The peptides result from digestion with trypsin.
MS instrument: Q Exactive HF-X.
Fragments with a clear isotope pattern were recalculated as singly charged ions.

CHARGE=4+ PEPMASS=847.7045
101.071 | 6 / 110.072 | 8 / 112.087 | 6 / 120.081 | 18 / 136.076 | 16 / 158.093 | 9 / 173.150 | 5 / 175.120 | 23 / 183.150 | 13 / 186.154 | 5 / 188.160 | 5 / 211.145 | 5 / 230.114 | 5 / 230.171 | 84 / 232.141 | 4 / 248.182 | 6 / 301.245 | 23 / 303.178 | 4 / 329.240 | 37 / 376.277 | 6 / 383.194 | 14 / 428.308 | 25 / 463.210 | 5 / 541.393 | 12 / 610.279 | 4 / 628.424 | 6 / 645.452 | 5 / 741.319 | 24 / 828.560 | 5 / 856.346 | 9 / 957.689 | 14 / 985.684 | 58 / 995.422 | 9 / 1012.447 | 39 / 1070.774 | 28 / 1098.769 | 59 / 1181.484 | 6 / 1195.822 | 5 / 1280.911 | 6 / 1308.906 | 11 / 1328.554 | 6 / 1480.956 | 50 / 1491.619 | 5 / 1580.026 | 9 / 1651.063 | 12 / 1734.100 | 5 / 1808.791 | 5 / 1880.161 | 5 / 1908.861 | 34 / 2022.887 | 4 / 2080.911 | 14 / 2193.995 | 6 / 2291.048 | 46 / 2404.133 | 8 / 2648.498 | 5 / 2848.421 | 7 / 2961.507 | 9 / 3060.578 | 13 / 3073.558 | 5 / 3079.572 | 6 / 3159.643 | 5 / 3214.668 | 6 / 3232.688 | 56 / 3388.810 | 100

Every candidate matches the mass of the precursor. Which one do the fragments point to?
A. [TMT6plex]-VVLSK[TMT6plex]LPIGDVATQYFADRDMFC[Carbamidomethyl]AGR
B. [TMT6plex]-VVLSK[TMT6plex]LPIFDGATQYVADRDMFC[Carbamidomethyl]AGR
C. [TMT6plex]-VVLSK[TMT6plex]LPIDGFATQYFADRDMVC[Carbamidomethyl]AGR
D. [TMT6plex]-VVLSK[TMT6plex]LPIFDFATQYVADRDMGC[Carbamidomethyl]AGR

Selected: A, [TMT6plex]-VVLSK[TMT6plex]LPIGDVATQYFADRDMFC[Carbamidomethyl]AGR. Series b and y, matched ions: 22 for A, 16 for B, 13 for C and 12 for D.

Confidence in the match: firm
Explained peaks: whole tag 230.171 | b6 1098.769 | b5 985.684 | b10 1480.956 | y8 1012.447 | b1 329.240 | a6 1070.774 | b2 428.308 | y6 741.319 | a1 301.245 | y1 175.120 | imm(F) 120.081 | imm(Y) 136.076 | internal-PIGD 383.194 | a5 957.689 | internal-LP-CO 183.150 | b12 1651.063 | b3 541.393 | b8 1308.906 | b11 1580.026 | y7 856.346 | y1-NH3 158.093 | y8-NH3 995.422 | y11-NH3 1328.554 | y10-NH3 1181.484 | imm(R-NH3) 112.087 | b4 628.424 | imm(Q) 101.071 | a8 1280.911 | internal-LP 211.145 | b14 1880.161 | y15 1808.791 | y12-NH3 1491.619 | internal-TQ 230.114 | b13-H2O 1734.100 | y4 463.210 | b7 1195.822 | y17 2022.887 | y2 232.141 | y5 610.279 | y3 303.178